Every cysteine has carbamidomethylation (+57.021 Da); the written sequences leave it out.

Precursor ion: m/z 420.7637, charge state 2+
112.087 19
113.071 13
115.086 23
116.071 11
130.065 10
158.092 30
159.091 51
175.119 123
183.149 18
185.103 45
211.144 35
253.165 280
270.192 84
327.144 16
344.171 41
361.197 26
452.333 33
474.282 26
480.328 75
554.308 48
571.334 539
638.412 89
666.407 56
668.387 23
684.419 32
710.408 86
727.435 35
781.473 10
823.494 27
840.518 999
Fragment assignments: imm. R-NH3 at 112.087, y1-NH3 at 158.092, y1 at 175.119, b2-NH3 at 253.165, b2 at 270.192, y5-NH3 at 554.308, y5 at 571.334, a6 at 638.412, b6 at 666.407, y6 at 684.419, p at 840.518
Proposed peptide: RLKNGPR (confidence 0.70)
Observed mass: 839.513 Da

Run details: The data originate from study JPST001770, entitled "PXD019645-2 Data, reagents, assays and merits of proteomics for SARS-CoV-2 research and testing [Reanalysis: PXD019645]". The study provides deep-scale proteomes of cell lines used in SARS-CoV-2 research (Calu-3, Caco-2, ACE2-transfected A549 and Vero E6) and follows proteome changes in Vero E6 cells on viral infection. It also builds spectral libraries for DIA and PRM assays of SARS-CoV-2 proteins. Proteins were cut into peptides with trypsin. Spectra were acquired on Orbitrap Fusion Lumos.